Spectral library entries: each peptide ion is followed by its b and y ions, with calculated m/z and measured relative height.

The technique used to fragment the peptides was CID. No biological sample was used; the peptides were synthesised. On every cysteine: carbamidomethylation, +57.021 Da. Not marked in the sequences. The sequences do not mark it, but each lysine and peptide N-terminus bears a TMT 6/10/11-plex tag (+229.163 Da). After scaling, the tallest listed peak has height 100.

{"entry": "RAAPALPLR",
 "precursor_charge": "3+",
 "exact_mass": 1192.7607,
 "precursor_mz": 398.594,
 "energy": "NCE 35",
 "mz": [175.119, 193.132, 193.639, 229.158, 249.674, 264.676, 285.192, 288.203, 313.203, 333.719, 348.721, 369.237, 385.256, 386.271, 405.263, 453.790, 457.308, 498.340, 510.332, 528.346, 569.377, 625.398, 666.430, 696.435, 737.467, 808.504, 809.519],
 "I": [41, 19, 2, 14, 3, 29, 1, 7, 12, 24, 42, 4, 85, 23, 64, 100, 4, 22, 81, 7, 15, 1, 29, 14, 4, 4, 11],
 "annotation": ["y1", "y3^2", "b1^2", "b2^2", "y4^2", "b3^2", "y5^2", "y2", "b4^2", "y6^2", "b5^2", "y7^2", "y3", "b1", "b6^2", "b7^2", "b2", "y4", "b8^2", "b3", "y5", "b4", "y6", "b5", "y7", "y8", "b6"]}

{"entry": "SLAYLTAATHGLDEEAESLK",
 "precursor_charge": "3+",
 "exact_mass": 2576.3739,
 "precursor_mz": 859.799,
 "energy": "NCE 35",
 "mz": [317.202, 376.276, 430.286, 489.360, 501.323, 575.295, 576.392, 629.853, 658.364, 660.348, 664.387, 705.434, 714.906, 728.878, 772.420, 776.472, 777.471, 779.402, 814.920, 836.941, 850.439, 878.518, 901.462, 905.514, 936.981, 949.556, 957.505, 1001.502, 1020.593, 1034.557, 1039.036, 1045.018, 1074.555, 1101.560, 1121.640, 1131.097, 1149.584, 1258.699, 1262.668, 1319.689, 1456.748, 1557.796],
 "I": [2, 27, 15, 13, 14, 2, 38, 16, 56, 1, 21, 32, 21, 35, 100, 44, 33, 14, 7, 24, 10, 16, 59, 25, 39, 14, 5, 49, 29, 36, 4, 18, 5, 7, 28, 3, 37, 3, 14, 45, 7, 2],
 "annotation": ["b1", "y1", "b2", "y2", "b3", "y8^2", "y3", "b10^2", "b11^2", "y10^2", "b4", "y4", "b12^2", "y11^2", "b13^2", "y5", "b5", "y12^2", "y13^2", "b14^2", "y14^2", "b6", "b15^2", "y6", "b16^2", "b7", "y16^2", "b17^2", "b8", "y7", "y17^2", "b18^2", "y18^2", "b19^2", "b9", "y19^2", "y8", "b10", "y9", "y10", "y11", "y12"]}

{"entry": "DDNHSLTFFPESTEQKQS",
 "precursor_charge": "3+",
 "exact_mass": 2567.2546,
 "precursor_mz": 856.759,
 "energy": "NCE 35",
 "mz": [345.197, 356.167, 399.683, 456.225, 460.224, 506.749, 574.267, 580.283, 591.366, 631.825, 653.817, 702.343, 705.359, 711.326, 719.425, 766.865, 778.893, 798.358, 810.381, 829.417, 848.468, 911.442, 925.426, 949.515, 989.455, 1012.490, 1036.547, 1055.026, 1112.540, 1159.558, 1165.590, 1168.084, 1262.643, 1306.627, 1409.711, 1532.722, 1556.779, 1657.827],
 "I": [3, 5, 11, 9, 10, 21, 6, 40, 13, 61, 94, 9, 27, 8, 17, 26, 62, 5, 12, 8, 6, 8, 26, 14, 17, 5, 20, 5, 1, 13, 7, 12, 100, 40, 16, 1, 5, 2],
 "annotation": ["b1", "b4^2", "b5^2", "b6^2", "b2", "b7^2", "b3", "b8^2", "y3", "y9^2", "b9^2", "b10^2", "y10^2", "b4", "y4", "b11^2", "y11^2", "b5", "b12^2", "y12^2", "y5", "b6", "b14^2", "y6", "b15^2", "b7", "y7", "y16^2", "y17^2", "b8", "y8", "b16^2", "y9", "b9", "y10", "b11", "y11", "y12"]}

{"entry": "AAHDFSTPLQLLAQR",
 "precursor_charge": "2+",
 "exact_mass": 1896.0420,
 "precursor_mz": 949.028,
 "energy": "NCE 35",
 "mz": [301.207, 303.178, 372.244, 374.215, 487.299, 509.303, 585.311, 600.383, 624.330, 649.341, 705.883, 728.441, 762.425, 771.399, 797.943, 798.928, 841.525, 858.431, 861.972, 938.578, 959.478, 1039.626, 1056.531, 1126.658, 1169.615, 1273.726, 1297.674, 1388.753, 1410.758, 1523.842, 1525.812, 1596.849, 1722.938],
 "I": [11, 5, 16, 5, 5, 16, 3, 8, 82, 13, 18, 5, 5, 24, 3, 3, 13, 13, 8, 26, 18, 18, 8, 29, 5, 100, 5, 32, 5, 8, 18, 13, 16],
 "annotation": ["b1", "y2", "b2", "y3", "y4", "b3", "b9^2", "y5", "b4", "b10^2", "b11^2", "y6", "b12^2", "b5", "b13^2", "y14^2", "y7", "b6", "b14^2", "y8", "b7", "y9", "b8", "y10", "b9", "y11", "b10", "y12", "b11", "b12", "y13", "y14", "b14"]}

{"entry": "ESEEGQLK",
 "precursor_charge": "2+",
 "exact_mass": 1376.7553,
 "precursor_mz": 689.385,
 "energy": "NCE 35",
 "mz": [359.213, 376.276, 402.245, 446.245, 489.360, 510.282, 575.287, 617.418, 674.440, 704.330, 761.352, 803.482, 889.410, 932.525, 1002.494, 1019.557],
 "I": [39, 64, 2, 14, 38, 1, 59, 9, 100, 58, 13, 56, 52, 16, 51, 74],
 "annotation": ["b1", "y1", "y5^2", "b2", "y2", "y7^2", "b3", "y3", "y4", "b4", "b5", "y5", "b6", "y6", "b7", "y7"]}

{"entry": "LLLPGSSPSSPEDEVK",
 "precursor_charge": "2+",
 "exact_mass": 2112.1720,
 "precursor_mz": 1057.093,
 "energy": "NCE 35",
 "mz": [343.254, 376.276, 456.338, 475.344, 569.422, 604.387, 719.414, 723.497, 724.359, 772.886, 810.529, 829.428, 897.561, 945.509, 1032.541, 1081.646, 1119.573, 1168.677, 1216.626, 1303.658, 1390.690, 1394.773, 1447.711, 1509.800, 1544.764, 1638.842, 1657.848, 1737.911, 1770.932],
 "I": [18, 6, 45, 7, 68, 24, 5, 2, 1, 18, 7, 5, 14, 19, 5, 2, 3, 7, 29, 9, 5, 3, 7, 13, 100, 3, 8, 4, 4],
 "annotation": ["b1", "y1", "b2", "y2", "b3", "y3", "y4", "b5", "y12^2", "y13^2", "b6", "y14^2", "b7", "y6", "y7", "b9", "y8", "b10", "y9", "y10", "y11", "b12", "y12", "b13", "y13", "b14", "y14", "b15", "y15"]}

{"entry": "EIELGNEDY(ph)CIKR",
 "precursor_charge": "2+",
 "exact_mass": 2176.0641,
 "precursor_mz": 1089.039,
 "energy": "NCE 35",
 "mz": [359.213, 472.297, 532.377, 582.278, 601.339, 645.461, 646.799, 703.820, 714.424, 732.331, 771.445, 788.873, 805.492, 853.395, 885.488, 909.937, 1001.984, 1014.531, 1048.521, 1129.557, 1163.548, 1292.591, 1372.587, 1406.634, 1463.655, 1532.618, 1576.739, 1645.702, 1705.782, 1818.866],
 "I": [11, 13, 3, 7, 36, 3, 8, 2, 23, 3, 13, 5, 5, 3, 11, 10, 15, 28, 100, 55, 11, 4, 5, 5, 15, 8, 15, 1, 2, 2],
 "annotation": ["b1", "b2", "y2", "y6^2", "b3", "y3", "y7^2", "y8^2", "b4", "y9^2", "b5", "y10^2", "y4", "y11^2", "b6", "y12^2", "b12^2", "b7", "y5", "b8", "y6", "y7", "b9", "y8", "y9", "b10", "y10", "b11", "y11", "y12"]}

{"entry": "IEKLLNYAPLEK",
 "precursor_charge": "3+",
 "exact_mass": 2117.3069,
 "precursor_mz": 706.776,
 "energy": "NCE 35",
 "mz": [343.254, 358.231, 376.276, 393.750, 415.281, 472.297, 505.318, 528.365, 585.387, 618.402, 645.387, 666.918, 715.455, 750.963, 786.492, 807.505, 824.016, 829.555, 872.026, 888.537, 942.639, 949.556, 1055.723, 1063.599, 1169.766, 1176.683, 1332.829, 1403.866],
 "I": [2, 5, 10, 1, 5, 15, 8, 22, 27, 4, 1, 100, 53, 2, 13, 4, 2, 1, 5, 6, 1, 6, 1, 7, 1, 2, 1, 3],
 "annotation": ["b1", "y4^2", "y1", "y5^2", "b3^2", "b2", "y2", "b5^2", "b6^2", "y3", "y9^2", "b7^2", "y4", "b9^2", "y5", "b10^2", "y10^2", "b3", "b11^2", "y11^2", "b4", "y6", "b5", "y7", "b6", "y8", "b7", "b8"]}